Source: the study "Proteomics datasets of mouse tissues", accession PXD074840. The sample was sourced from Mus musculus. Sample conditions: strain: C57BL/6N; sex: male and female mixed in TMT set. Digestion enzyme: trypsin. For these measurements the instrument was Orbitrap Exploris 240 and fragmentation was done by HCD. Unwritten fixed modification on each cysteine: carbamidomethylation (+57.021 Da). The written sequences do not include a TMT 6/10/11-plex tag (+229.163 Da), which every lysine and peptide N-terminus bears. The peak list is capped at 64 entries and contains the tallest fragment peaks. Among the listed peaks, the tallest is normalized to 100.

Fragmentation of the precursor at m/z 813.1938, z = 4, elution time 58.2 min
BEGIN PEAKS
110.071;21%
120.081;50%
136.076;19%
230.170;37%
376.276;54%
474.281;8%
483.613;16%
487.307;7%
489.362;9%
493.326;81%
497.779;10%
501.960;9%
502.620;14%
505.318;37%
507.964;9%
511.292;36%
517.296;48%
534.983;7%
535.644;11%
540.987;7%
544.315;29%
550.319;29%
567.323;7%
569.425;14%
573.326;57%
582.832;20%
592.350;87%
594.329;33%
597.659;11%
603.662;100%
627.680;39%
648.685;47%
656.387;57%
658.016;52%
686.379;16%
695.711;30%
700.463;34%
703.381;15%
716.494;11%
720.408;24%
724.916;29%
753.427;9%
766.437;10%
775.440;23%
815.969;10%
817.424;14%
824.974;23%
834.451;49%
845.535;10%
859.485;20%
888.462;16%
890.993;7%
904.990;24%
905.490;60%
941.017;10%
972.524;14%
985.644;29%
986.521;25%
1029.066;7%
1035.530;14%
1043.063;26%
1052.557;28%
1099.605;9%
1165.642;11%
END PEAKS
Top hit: AVLKDPNDHTVCYLLFANQSEK, 0.99
Modifications: only the fixed ones
Monoisotopic mass: 3248.7472 Da
Interpreted peaks:
y1	376.276
y2	505.318
y3	592.350
y4	720.408
y5	834.451
y6	905.490
y7	1052.557
y8	1165.642
b5	985.644
b5^2	493.326
b8^2	656.387
b9^2	724.916
b9^3	483.613
b10^2	775.440
b10^3	517.296
b11^2	824.974
b11^3	550.319
b12^2	904.990
b12^3	603.662
b13^2	986.521
b13^3	658.016
b14^2	1043.063
b14^3	695.711
b15^2	1099.605
y2-H2O	487.307
y4-NH3	703.381
y5-NH3	817.424
y6-NH3	888.462
y7-NH3	1035.530
b10-H2O^2	766.437
b11-H2O^2	815.969
Imm-H	110.071
Imm-F	120.081
Imm-Y	136.076
intact tag	230.170